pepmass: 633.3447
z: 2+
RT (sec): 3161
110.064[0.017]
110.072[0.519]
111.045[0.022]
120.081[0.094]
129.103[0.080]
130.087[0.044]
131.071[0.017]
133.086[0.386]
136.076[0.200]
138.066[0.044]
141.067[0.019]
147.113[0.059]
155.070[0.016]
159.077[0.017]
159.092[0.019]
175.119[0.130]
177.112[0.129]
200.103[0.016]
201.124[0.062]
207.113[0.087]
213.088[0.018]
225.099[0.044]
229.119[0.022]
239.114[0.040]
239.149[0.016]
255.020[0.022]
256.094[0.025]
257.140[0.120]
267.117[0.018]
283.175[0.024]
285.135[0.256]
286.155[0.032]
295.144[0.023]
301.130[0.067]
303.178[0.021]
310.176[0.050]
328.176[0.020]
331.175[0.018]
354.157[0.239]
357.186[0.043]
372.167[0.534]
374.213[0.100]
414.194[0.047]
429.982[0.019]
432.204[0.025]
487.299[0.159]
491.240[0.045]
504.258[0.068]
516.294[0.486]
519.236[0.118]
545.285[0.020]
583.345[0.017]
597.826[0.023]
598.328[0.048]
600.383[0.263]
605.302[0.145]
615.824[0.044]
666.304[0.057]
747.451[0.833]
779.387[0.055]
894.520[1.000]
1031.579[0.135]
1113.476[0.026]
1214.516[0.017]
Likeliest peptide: AYHFFILAQR (0.99)
Modifications: none
Precursor mass error: +2.5 ppm
Intensity explained: 77%
Source protein: WD repeat-containing protein 35 (WDR35, Q9P2L0)
Protein positions: 1029-1038
Measured neutral mass: 1264.675 Da
Order not fixed by the main ion series: none
Matched peaks: 175.119: y1 +R; 303.178: y2 +Q; 374.213: y3 +A; 487.299: y4 +L; 600.383: y5 +I; 747.451: y6 +F; 894.520: y7 +F; 1031.579: y8 +H; 516.294: y8++; 597.826: y9++ +Y; 372.167: b3 +AYH; 519.236: b4 +F; 666.304: b5 +F; 779.387: b6 +I; 286.155: y2-NH3; 357.186: y3-NH3; 354.157: b3-H2O; 207.113: a2; 491.240: a4; 200.103: int AQ; 257.140: int HF-CO; 285.135: int HF; 295.144: int FF; 301.130: int YH; 432.204: int HFF; 545.285: int HFFI; 110.072: Imm-H; 120.081: Imm-F; 136.076: Imm-Y

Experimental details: Derived from Homo sapiens. How were the ions fragmented? By HCD.